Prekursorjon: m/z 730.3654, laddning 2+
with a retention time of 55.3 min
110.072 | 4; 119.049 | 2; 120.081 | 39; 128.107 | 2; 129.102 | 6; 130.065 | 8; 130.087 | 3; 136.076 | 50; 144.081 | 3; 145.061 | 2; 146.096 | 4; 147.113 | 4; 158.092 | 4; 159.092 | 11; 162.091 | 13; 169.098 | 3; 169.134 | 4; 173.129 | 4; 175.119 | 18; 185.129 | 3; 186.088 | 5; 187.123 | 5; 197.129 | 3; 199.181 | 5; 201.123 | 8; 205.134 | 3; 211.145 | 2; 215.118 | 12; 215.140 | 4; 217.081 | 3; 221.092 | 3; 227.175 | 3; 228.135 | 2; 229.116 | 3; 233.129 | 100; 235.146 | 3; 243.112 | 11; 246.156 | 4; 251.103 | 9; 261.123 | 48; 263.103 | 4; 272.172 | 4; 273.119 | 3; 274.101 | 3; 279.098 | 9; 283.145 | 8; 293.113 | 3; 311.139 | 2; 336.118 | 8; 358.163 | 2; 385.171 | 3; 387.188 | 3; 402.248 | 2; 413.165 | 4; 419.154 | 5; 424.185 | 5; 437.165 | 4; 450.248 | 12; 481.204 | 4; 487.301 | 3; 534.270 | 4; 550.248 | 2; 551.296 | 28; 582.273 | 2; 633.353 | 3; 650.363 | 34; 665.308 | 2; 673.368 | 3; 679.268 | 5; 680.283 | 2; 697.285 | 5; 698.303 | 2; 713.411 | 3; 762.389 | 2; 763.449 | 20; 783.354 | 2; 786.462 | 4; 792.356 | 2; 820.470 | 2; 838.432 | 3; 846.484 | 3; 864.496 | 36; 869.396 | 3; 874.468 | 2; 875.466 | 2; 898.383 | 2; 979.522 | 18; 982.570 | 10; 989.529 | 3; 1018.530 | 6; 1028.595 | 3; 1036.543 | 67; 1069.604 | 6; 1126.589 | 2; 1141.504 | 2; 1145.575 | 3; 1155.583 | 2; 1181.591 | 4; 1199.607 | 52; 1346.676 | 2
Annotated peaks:
* 175.119 = y1
* 246.156 = y2
* 450.248 = y4
* 551.296 = y5
* 650.363 = y6
* 763.449 = y7
* 864.496 = y8
* 979.522 = y9
* 1036.543 = y10
* 1199.607 = y11
* 1346.676 = y12
* 261.123 = b2
* 424.185 = b3
* 481.204 = b4
* 697.285 = b6
* 158.092 = y1-NH3
* 534.270 = y5-NH3
* 846.484 = y8-H2O
* 1018.530 = y10-H2O
* 1181.591 = y11-H2O
* 243.112 = b2-H2O
* 679.268 = b6-H2O
* 792.356 = b7-H2O
* 233.129 = a2
* 173.129 = int(VT-CO)
* 197.129 = int(TL-H2O)
* 201.123 = int(VT)
* 215.140 = int(TL)
* 217.081 = int(DT)
* 221.092 = int(YG)
* 274.101 = int(GDT)
* 283.145 = int(FY-CO)
* 311.139 = int(FY)
* 336.118 = int(YGD)
* 387.188 = int(GDTL)
* 437.165 = int(YGDT)
* 120.081 = imm(F)
* 136.076 = imm(Y)
Likeliest peptide: (+42.01)-AFYGDTLVTGFAR
Match probability: 0.80
Next best: none
Neutral mass: 1458.716 Da

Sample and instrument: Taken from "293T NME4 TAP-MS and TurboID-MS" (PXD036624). Taxonomy: Homo sapiens. The sample: strain: HEK293T; material: cells; treatment: bait: NME4. Digestion protease: trypsin. Instrument: Q Exactive HF, HCD.